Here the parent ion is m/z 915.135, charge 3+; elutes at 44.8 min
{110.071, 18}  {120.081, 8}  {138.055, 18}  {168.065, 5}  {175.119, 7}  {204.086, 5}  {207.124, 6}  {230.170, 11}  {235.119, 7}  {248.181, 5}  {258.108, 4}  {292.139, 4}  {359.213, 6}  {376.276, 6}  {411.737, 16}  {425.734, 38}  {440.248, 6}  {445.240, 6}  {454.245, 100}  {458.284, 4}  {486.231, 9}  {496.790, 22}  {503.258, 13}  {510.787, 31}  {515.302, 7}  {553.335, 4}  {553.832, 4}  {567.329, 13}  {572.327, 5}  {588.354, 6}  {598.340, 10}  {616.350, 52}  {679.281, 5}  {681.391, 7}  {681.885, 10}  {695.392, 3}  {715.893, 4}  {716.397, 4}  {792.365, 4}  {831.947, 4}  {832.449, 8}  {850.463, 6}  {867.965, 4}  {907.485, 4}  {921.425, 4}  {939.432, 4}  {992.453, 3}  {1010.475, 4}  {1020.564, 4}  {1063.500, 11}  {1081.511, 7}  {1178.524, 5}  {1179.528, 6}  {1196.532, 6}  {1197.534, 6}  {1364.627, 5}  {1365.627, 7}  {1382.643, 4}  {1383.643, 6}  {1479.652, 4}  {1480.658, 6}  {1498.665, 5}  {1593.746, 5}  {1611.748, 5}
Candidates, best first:
1) [TMT6plex]-EVGTPHGIILDSVDAAFIC[Carbamidomethyl]P[Oxidation]GSSR, speculative, 30%
Precursor neutral mass: 2742.383 Da
Interpreted peaks:
110.071  imm H
120.081  imm F
175.119  y1
207.124  internal PH-CO
230.170  intact tag
235.119  internal PH
258.108  internal DAA
292.139  internal PHG
359.213  b1
425.734  b6²⁺
445.240  b7-H2O²⁺
454.245  b7²⁺
458.284  b2
510.787  b8²⁺
515.302  b3
567.329  b9²⁺
588.354  a4
598.340  b4-H2O
616.350  b4
679.281  y6
681.391  b11²⁺
695.392  b5-H2O
715.893  b12-H2O²⁺
716.397  b12-H2O²⁺ 13C
792.365  y7
831.947  b14²⁺
832.449  b6-H2O
850.463  b6
907.485  b7
921.425  y8-H2O
939.432  y8
992.453  y9-H2O
1010.475  y9
1020.564  b8
1063.500  y10-H2O
1081.511  y10
1178.524  y11-H2O
1179.528  y11-H2O 13C
1196.532  y11
1197.534  y11 13C
1364.627  y13-H2O
1365.627  y13-NH3
1382.643  y13
1383.643  y13 13C
1479.652  y14-H2O
1480.658  y14-H2O 13C

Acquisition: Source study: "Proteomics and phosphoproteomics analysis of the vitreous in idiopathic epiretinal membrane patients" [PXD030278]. The sample was taken from Homo sapiens. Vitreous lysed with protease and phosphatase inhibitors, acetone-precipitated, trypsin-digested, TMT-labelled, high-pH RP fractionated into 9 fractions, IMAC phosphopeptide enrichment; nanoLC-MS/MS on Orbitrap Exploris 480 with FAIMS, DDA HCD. The sample: material: vitreous humor. Enzymatic digestion was performed using trypsin. Mass spectrometer: Orbitrap Exploris 480. Fragmentation method: HCD.